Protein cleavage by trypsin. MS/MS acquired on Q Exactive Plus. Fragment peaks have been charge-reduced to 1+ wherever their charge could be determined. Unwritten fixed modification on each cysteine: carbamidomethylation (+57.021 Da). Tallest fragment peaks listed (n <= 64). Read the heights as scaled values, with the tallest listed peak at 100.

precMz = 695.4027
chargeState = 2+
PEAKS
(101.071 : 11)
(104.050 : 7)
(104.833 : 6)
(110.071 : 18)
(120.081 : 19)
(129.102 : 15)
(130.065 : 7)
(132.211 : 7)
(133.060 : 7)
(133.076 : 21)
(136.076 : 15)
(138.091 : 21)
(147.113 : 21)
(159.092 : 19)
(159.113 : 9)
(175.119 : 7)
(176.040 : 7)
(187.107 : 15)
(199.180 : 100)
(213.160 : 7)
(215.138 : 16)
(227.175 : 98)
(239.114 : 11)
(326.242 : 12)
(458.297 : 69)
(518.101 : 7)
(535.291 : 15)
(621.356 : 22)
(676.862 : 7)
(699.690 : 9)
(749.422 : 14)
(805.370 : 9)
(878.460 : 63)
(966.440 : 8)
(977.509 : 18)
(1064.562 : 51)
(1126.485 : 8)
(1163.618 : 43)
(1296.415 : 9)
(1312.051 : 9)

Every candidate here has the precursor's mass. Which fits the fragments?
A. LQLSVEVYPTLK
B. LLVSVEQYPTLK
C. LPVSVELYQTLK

It's B: LLVSVEQYPTLK.

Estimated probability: 99%
Interpreted peaks:
y1	147.113
y4	458.297
y5	621.356
y6	749.422
y7	878.460
y9	1064.562
b2	227.175
b3	326.242
y1-H2O	129.102
a2	199.180
VS-CO internal	159.113
VS internal	187.107
LV internal	213.160
TL internal	215.138
immonium Q	101.071
immonium Y	136.076